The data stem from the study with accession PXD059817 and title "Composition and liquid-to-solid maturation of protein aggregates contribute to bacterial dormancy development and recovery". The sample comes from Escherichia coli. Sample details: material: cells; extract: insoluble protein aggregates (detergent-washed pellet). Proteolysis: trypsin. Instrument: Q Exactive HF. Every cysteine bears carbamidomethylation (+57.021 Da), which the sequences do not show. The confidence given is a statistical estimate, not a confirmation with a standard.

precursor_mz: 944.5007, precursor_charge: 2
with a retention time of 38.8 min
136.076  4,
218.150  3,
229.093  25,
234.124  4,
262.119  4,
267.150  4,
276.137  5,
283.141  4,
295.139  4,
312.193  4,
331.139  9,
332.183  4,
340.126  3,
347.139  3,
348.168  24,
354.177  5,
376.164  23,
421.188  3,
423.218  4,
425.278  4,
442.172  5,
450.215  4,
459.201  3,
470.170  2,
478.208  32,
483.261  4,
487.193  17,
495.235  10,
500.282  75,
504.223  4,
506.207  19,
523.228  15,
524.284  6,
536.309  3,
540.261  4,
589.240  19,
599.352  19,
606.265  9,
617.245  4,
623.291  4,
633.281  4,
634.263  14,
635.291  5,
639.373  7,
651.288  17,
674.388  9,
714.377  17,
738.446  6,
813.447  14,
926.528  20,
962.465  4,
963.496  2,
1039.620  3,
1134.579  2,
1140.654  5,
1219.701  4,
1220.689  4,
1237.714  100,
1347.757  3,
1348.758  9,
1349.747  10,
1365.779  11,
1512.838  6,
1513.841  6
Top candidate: GGNFFQPTILVDVPANAK
Certainty: 0.99
Chemical formula: C87H134N22O25 | Calculated monoisotopic mass: 1886.9890 Da | Error: -1.2 ppm | Matched intensity: 74% | Protein match: Succinate-semialdehyde dehydrogenase [NADP(+)] GabD (gabD, P25526) | Residues the ladder does not order: G1-N3, P14-N16, A17-K18
Peak assignments: {"y2": 218.150, "b3": 229.093, "int NF-CO": 234.124, "int NF": 262.119, "int PAN": 283.141, "int PTI": 312.193, "a4": 348.168, "int PANA": 354.177, "b4": 376.164, "int PTIL": 425.278, "y5-NH3": 483.261, "a5": 495.235, "y5": 500.282, "b5-NH3": 506.207, "b5": 523.228, "y6": 599.352, "a6": 623.291, "b6-H2O": 633.281, "b6-NH3": 634.263, "int PTILVD": 639.373, "b6": 651.288, "y13-H2O++": 674.388, "y7": 714.377, "y8": 813.447, "y9": 926.528, "b9": 962.465, "y10": 1039.620, "y11": 1140.654, "y12-H2O": 1219.701, "y12-NH3": 1220.689, "y12": 1237.714, "y13-H2O": 1347.757, "y13-NH3": 1348.758, "y13": 1365.779, "y14": 1512.838, "y14 13C": 1513.841}